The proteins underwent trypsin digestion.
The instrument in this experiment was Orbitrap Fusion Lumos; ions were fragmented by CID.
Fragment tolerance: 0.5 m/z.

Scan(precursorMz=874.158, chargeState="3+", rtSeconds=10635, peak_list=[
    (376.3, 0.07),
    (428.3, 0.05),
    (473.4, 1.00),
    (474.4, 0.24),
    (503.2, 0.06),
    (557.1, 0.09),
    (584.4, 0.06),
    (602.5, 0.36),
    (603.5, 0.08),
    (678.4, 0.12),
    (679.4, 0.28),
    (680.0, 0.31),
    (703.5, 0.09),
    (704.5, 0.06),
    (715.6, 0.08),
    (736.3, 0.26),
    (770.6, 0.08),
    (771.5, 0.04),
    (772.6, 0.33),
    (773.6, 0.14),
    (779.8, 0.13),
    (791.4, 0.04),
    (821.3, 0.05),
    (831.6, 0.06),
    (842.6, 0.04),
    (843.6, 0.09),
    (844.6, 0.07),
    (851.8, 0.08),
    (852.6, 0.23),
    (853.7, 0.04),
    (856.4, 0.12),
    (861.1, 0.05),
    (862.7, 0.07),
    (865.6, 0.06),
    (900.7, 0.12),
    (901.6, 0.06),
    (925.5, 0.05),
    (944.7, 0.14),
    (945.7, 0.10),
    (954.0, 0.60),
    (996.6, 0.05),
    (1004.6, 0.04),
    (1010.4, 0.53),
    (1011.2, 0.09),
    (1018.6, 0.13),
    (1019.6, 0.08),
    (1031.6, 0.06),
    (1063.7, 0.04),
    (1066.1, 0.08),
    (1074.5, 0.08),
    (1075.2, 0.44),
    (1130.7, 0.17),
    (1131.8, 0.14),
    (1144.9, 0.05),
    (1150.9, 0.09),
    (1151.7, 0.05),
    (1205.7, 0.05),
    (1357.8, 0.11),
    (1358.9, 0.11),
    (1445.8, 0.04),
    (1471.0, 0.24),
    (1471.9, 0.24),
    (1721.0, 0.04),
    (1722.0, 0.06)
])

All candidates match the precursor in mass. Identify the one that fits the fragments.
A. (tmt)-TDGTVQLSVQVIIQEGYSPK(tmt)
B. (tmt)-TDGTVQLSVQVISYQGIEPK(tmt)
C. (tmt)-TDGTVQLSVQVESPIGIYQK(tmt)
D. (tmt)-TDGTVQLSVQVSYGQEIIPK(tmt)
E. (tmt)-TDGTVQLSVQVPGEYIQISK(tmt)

Result: B, (tmt)-TDGTVQLSVQVISYQGIEPK(tmt). Matched b and y ions by option: 11 for A, 17 for B, 8 for C, 9 for D and 9 for E.

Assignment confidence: secure, 99%
Peaks accounted for: 473.4 is y_2; 954.0 is b_16++; 1010.4 is b_17++; 602.5 is y_3; 772.6 is y_5; 679.4 is b_11++; 736.3 is b_12++; 1471.9 is b_12 isotope; 1471.0 is b_12; 474.4 is y_2 isotope; 1130.7 is b_9; 1131.8 is b_9 isotope; 944.7 is b_7 or b_16-H2O++; 773.6 is y_5 isotope; 779.8 is b_13++; 900.7 is y_6; 1357.8 is b_11; 1358.9 is b_11 isotope; 1150.9 is y_8; 703.5 is b_5; 603.5 is y_3 isotope; 1074.5 is b_18++; 715.6 is y_4; 770.6 is b_13-H2O++; 376.3 is y_1; 1031.6 is b_8; 831.6 is b_6; 584.4 is y_3-H2O; 901.6 is y_6 isotope; 1151.7 is y_8 isotope; 428.3 is b_2-H2O; 861.1 is b_14++; 1721.0 is b_14; 1063.7 is y_7